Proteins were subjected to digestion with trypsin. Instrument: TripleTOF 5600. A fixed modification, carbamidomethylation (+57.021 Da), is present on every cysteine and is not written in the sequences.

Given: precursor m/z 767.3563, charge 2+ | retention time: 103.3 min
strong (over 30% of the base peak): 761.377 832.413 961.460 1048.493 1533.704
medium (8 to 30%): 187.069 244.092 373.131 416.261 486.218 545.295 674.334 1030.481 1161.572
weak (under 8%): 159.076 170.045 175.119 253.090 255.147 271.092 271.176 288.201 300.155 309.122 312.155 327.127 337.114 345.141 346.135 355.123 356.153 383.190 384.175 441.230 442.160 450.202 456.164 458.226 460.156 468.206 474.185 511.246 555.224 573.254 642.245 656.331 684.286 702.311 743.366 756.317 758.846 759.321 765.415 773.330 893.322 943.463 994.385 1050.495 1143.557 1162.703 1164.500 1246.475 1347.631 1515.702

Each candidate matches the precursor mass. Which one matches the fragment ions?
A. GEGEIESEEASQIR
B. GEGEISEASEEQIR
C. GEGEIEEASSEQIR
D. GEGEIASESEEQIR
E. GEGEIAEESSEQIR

Answer: B
Totals of matched b and y ions: 12 for A, 17 for B, 12 for C, 14 for D and 12 for E.

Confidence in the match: high, 99%
Ions assigned:
ion	m/z
a2	159.076
y1	175.119
b2	187.069
b3	244.092
y2-NH3	271.176
y2	288.201
internal GEI	300.155
a4	345.141
b4-H2O	355.123
b4	373.131
y3	416.261
a5	458.226
b5-H2O	468.206
internal SEEQ	474.185
b5	486.218
y4	545.295
b6	573.254
y5-H2O	656.331
y5	674.334
b7-H2O	684.286
y6-H2O	743.366
p-NH3 2+	758.846
y6	761.377
b8	773.330
y7	832.413
y8-H2O	943.463
y8	961.460
y9-H2O	1030.481
y9	1048.493
y10-H2O	1143.557
y10	1161.572
y12	1347.631
p	1533.704